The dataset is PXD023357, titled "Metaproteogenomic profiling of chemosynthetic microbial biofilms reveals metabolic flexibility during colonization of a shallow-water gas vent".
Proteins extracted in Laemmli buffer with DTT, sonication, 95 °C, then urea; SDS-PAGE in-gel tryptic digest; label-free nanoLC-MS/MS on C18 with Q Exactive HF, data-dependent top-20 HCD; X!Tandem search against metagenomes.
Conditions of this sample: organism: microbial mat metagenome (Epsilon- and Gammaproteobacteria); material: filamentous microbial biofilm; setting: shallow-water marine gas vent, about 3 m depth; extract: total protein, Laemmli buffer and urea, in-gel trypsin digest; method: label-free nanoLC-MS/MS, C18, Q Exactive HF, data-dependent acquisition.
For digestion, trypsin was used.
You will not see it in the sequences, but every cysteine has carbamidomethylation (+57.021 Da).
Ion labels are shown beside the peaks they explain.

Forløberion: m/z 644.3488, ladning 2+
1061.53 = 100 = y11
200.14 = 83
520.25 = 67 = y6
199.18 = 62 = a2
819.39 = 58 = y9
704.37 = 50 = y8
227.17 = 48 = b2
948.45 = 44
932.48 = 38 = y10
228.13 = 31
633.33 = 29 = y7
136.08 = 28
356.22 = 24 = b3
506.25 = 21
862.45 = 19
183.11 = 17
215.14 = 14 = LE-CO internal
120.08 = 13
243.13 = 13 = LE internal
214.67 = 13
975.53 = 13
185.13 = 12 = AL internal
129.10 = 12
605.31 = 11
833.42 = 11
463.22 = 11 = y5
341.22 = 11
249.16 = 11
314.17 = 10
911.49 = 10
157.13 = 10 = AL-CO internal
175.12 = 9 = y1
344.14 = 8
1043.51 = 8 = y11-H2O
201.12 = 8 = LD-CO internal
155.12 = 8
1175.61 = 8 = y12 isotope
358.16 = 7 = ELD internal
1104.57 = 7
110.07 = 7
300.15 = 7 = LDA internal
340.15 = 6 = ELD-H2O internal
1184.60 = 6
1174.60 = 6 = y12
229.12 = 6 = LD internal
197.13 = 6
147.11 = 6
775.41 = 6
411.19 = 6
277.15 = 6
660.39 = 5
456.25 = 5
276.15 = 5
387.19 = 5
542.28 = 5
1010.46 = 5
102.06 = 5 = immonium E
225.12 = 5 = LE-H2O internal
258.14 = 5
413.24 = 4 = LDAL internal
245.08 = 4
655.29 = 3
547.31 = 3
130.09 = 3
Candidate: LLELDALGGSGSR (99%)
Chemical formula: C54H94N16O20
Precursor error: +0.0 ppm
Matched intensity: 57%
Neutral mass: 1286.683 Da
Another precursor seems to contribute: NLIDEVVTEEK [z=2] - y1 147.11, b2 228.13, y2 276.15, b3 341.22, y4 506.25, y5 605.31, y7 833.42, y8 948.45